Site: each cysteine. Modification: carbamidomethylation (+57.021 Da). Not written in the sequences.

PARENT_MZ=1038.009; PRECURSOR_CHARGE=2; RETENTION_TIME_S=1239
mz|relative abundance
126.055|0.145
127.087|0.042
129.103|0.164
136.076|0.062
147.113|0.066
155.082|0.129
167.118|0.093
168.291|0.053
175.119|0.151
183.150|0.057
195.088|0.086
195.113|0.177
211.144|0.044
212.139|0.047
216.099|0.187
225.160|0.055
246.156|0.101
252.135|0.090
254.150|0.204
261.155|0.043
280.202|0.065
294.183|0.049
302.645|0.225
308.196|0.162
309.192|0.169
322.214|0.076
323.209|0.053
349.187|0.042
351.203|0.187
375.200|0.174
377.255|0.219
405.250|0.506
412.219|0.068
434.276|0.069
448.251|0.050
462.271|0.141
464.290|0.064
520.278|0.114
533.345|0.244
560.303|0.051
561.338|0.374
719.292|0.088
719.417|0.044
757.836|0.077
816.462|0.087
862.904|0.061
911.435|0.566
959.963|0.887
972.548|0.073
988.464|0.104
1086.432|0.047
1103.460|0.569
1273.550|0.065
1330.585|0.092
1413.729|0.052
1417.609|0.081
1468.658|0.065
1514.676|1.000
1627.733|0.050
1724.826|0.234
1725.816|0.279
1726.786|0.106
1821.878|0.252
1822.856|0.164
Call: VGPPPLPSGGLPGTENS[Formyl]DEAR, probability 0.85
Modified residues: formylation on S17 | Calculated monoisotopic mass: 2073.9967 Da | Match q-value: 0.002 | Protein: Uncharacterized protein (BRADI_1g25430v3, A0A2K2DL14) | Organism: Brachypodium distachyon | Order not shown by the fragments: G10-L11, P12-E15, N16-D18
Fragment assignments: 127.087 [internal GP-CO] | 129.103 [a(2)] | 155.082 [internal GP] | 167.118 [internal PP-CO] | 175.119 [y(1)] | 183.150 [internal PL-CO] | 195.113 [internal PP] | 211.144 [internal PL] | 246.156 [y(2)] | 252.135 [internal GPP] | 254.150 [b(3)] | 308.196 [internal PPL] | 323.209 [a(4)] | 349.187 [internal GPPP] | 351.203 [b(4)] | 375.200 [y(3)] | 405.250 [internal PPPL] | 412.219 [internal PSGGL] | 448.251 [b(5)] | 533.345 [a(6)] | 561.338 [b(6)] | 719.292 [y(6)] | 757.836 [y(15)++] | 862.904 [y(17)++] | 911.435 [y(18)++] | 959.963 [y(19)++] | 972.548 [b(11)] | 988.464 [y(20)++] | 1086.432 [y(10)-NH3] | 1103.460 [y(10)] | 1273.550 [y(12)] | 1330.585 [y(13)] | 1417.609 [y(14)] | 1514.676 [y(15)] | 1627.733 [y(16)] | 1724.826 [y(17)] | 1725.816 [y(17) isotope] | 1821.878 [y(18)]

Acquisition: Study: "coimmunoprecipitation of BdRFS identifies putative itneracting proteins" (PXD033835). Sample: Brachypodium distachyon. Sample details: material: leaf; health: healthy; extract: co-immunoprecipitation eluate, in-gel trypsin digest. Proteolysis: trypsin. Instrument: Q Exactive HF; fragmentation: HCD.